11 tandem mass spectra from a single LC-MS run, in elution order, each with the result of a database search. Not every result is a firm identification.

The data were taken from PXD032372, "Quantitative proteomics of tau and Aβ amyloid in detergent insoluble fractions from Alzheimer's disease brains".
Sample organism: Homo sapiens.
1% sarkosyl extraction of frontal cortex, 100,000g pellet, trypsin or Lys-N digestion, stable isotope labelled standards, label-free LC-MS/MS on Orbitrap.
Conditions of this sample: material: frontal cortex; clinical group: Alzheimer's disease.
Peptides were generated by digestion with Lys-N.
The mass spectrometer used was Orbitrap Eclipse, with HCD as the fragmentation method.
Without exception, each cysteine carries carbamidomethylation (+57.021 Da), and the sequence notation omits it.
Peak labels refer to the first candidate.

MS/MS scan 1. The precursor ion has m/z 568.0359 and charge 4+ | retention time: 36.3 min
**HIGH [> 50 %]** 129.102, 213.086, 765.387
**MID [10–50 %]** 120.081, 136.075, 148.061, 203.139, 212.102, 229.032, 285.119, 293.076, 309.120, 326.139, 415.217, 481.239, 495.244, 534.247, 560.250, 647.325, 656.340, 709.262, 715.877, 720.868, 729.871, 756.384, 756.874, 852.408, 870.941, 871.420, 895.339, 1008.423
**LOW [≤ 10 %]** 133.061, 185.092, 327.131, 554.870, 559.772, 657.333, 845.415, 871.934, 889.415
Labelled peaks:
y2: 203.139
y4: 415.217
b2^2: 129.102
b13^2: 656.340
b14^2: 729.871
b15^2: 765.387
b17^2: 870.941
b13-H2O^2: 647.325
b14-H2O^2: 720.868
b15-H2O^2: 756.384
b15-NH3^2: 756.874
int(PD-CO): 185.092
int(PN): 212.102
int(PD): 213.086
int(NPD): 327.131
immonium F: 120.081
Putative IDs:
#1 KKPNTVSTSHSGSFAPNNPDLA, 0.90
Bond coverage: 7 of 21
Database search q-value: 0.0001
Likely interfering peptide: KLWCTYHE, charge 2, m/z 568.76; its peaks: y1 148.061, y2 285.119, y5 709.262, b6 852.408, y6 895.339, y7 1008.423

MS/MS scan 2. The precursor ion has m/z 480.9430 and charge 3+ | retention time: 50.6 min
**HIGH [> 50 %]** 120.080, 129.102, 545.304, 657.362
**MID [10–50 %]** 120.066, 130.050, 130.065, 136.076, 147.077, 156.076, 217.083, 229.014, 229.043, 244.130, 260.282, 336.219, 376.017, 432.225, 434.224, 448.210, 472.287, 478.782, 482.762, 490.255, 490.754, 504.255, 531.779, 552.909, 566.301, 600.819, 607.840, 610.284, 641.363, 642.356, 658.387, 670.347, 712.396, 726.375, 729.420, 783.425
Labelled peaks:
y3: 432.225
y4: 545.304
y5: 658.387
y6: 729.420
b6: 641.363
b7: 712.396
b8: 783.425
y1-H2O: 130.050
Putative IDs:
#1 KIINDGAAILRQE, 0.90
Bond coverage: 5 of 12
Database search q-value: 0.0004

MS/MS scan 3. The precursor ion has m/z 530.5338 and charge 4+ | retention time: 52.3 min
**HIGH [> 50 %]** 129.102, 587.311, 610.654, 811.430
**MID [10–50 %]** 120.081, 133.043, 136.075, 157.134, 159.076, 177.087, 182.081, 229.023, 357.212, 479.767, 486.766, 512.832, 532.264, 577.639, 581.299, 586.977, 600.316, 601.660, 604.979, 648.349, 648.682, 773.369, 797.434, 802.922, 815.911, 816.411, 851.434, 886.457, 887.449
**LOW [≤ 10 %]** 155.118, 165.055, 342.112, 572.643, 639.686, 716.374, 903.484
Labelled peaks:
y2: 177.087
b7: 773.369
b8: 886.457
b11^2: 600.316
b15^2: 811.430
b16^3: 586.977
b17^3: 610.654
b18^3: 648.349
y2-H2O: 159.076
y16-H2O^2: 851.434
b15-NH3^2: 802.922
int(DLK): 357.212
b16^3 13C: 587.311
b18^3 13C: 648.682
Putative IDs:
#1 KALSEEDLKNAVSVHHALAS, 0.90
Bond coverage: 7 of 19
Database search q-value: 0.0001

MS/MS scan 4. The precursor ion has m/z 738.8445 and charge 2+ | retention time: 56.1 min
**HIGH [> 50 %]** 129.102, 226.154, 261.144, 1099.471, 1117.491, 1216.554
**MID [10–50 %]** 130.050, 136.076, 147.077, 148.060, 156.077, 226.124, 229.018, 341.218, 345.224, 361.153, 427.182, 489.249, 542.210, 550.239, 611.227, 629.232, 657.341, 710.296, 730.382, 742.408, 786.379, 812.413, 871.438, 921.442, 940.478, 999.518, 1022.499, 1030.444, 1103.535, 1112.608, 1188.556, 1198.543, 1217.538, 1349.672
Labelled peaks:
y1: 148.060
y2: 261.144
y11: 1188.556
b4: 489.249
b6: 657.341
b7: 786.379
b9: 1030.444
b10: 1117.491
b11: 1216.554
y1-H2O: 130.050
b10-H2O: 1099.471
b10-H2O^2: 550.239
b11-H2O: 1198.543
int(CSL): 361.153
int(PAEE): 427.182
int(PAEED): 542.210
Putative IDs:
#1 KCSLPAEEDSVLE, 0.99
Bond coverage: 8 of 12
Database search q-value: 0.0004
Likely interfering peptide: KKNEELEQLYQDQEVPKP, charge 3, m/z 739.04; its peaks: y3 341.218, b6 742.408, y7 812.413, y8 940.478, b8 999.518, y9 1103.535

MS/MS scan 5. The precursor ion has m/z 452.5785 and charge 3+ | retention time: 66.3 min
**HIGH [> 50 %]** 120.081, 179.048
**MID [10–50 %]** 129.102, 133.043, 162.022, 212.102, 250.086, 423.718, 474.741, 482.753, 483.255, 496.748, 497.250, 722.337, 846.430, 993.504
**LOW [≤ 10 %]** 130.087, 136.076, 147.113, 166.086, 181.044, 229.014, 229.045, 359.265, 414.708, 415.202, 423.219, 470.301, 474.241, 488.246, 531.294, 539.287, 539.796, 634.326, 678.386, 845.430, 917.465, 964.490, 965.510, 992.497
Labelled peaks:
y1: 147.113
y3: 359.265
b6: 722.337
y1-H2O: 129.102
y1-NH3: 130.087
y4-NH3: 470.301
immonium F: 120.081
immonium Y: 136.076
Putative IDs:
#1 KLDYSDFQIVK, 0.90
Bond coverage: 3 of 10
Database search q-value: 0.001

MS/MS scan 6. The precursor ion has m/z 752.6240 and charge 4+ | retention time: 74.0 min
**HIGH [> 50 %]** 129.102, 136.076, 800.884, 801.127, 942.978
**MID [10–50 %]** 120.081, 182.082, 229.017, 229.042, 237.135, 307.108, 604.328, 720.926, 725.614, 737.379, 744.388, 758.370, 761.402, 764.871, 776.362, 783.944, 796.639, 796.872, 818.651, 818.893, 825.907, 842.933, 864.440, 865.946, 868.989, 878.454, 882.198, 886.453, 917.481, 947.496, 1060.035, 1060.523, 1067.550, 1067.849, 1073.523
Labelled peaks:
y1: 182.082
y7: 776.362
b2^2: 129.102
b11^2: 604.328
b15^2: 761.402
b16^2: 842.933
b17^2: 878.454
b18^2: 942.978
b20^2: 1060.035
immonium F: 120.081
immonium Y: 136.076
Putative IDs:
#1 KKGDRVFTSSTISGGYAEYALAADHTVY, 0.90
Bond coverage: 9 of 27
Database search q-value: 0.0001

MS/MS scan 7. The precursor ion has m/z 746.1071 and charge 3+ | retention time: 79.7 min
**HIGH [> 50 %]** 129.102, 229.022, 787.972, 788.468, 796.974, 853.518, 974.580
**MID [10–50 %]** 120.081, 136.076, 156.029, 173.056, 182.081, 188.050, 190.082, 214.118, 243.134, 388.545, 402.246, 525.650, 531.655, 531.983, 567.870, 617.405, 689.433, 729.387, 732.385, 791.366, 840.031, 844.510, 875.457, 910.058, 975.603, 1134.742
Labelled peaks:
y2: 190.082
b10: 1134.742
b10^2: 567.870
b11^2: 617.405
b13^2: 689.433
b15^2: 796.974
b16^2: 853.518
b17^2: 910.058
b18^2: 974.580
y2-NH3: 173.056
b15-H2O^2: 787.972
b15-NH3^2: 788.468
b16-H2O^2: 844.510
int(VN): 214.118
int(IE): 243.134
Putative IDs:
#1 KIKDRLPLAVVGSNTIIEVNG, 0.90
Bond coverage: 8 of 20
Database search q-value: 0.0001

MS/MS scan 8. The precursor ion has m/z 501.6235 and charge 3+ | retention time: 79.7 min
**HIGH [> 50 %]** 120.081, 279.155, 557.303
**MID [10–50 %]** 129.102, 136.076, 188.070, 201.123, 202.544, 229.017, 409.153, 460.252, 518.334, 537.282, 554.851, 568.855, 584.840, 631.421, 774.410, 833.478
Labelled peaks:
y4: 460.252
y5: 557.303
y5^2: 279.155
b4: 518.334
b5: 631.421
b7: 833.478
int(LS): 201.123
immonium Y: 136.076
Putative IDs:
#1 KYLLLSDLPGVRE, 0.90
Bond coverage: 5 of 12
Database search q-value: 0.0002

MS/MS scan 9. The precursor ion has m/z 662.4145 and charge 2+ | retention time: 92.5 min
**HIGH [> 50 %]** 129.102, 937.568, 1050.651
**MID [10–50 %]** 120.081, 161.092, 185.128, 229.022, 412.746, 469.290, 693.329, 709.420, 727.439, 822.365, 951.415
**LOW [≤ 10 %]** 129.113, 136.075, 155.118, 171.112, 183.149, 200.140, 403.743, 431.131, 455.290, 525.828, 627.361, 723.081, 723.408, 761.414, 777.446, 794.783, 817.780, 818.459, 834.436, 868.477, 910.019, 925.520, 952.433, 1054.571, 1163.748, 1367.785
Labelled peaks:
y2: 161.092
b7: 727.439
b8^2: 412.746
b9: 937.568
b9^2: 469.290
b10: 1050.651
b10^2: 525.828
b11: 1163.748
b7-H2O: 709.420
b8-H2O^2: 403.743
Putative IDs:
#1 KPLSSLTPLIIAA, 0.90
Bond coverage: 5 of 12
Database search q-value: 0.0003

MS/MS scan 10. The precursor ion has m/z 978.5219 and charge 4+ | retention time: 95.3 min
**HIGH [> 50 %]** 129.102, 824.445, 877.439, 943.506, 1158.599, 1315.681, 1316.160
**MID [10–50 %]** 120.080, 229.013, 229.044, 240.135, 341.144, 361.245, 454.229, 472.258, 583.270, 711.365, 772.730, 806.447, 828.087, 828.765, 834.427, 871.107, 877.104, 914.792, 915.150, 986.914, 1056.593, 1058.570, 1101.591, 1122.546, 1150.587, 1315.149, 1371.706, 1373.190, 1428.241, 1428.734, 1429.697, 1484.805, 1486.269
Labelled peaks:
y3: 361.245
y8: 943.506
y8^2: 472.258
y9: 1056.593
b21^2: 1158.599
b21^3: 772.730
b24^2: 1315.149
b24^3: 877.104
b25^2: 1371.706
b25^3: 914.792
b26^2: 1428.241
b27^2: 1484.805
b2-NH3: 240.135
b2-H2O^2: 120.080
int(PDQ): 341.144
int(LPDQ): 454.229
int(PDQIE): 583.270
int(PDQIEK): 711.365
b26^2 13C: 1428.734
Putative IDs:
#1 KQVATVKADLESESFRPNLSDPSELLLPDQIEKLT, 0.60

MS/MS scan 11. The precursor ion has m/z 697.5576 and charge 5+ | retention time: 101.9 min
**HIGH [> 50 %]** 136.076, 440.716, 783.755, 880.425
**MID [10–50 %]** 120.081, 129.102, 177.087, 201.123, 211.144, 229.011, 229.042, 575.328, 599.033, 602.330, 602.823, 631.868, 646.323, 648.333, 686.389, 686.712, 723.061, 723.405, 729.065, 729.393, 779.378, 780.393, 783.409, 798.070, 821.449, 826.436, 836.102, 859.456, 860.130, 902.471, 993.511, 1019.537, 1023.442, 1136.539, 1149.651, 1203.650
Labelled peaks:
y6: 646.323
y8: 880.425
y8^2: 440.716
y9: 993.511
y11: 1203.650
y11^2: 602.330
y19^3: 729.065
y20^3: 783.409
y22^3: 859.456
y23^3: 902.471
b5: 648.333
b6: 779.378
b8: 1023.442
b9: 1136.539
int(LP): 211.144
immonium F: 120.081
immonium Y: 136.076
y19^3 13C: 729.393
Putative IDs:
#1 KYLDQMEDLYEDFHIVKLPLLPHEVRGAD, 0.90
Bond coverage: 10 of 28
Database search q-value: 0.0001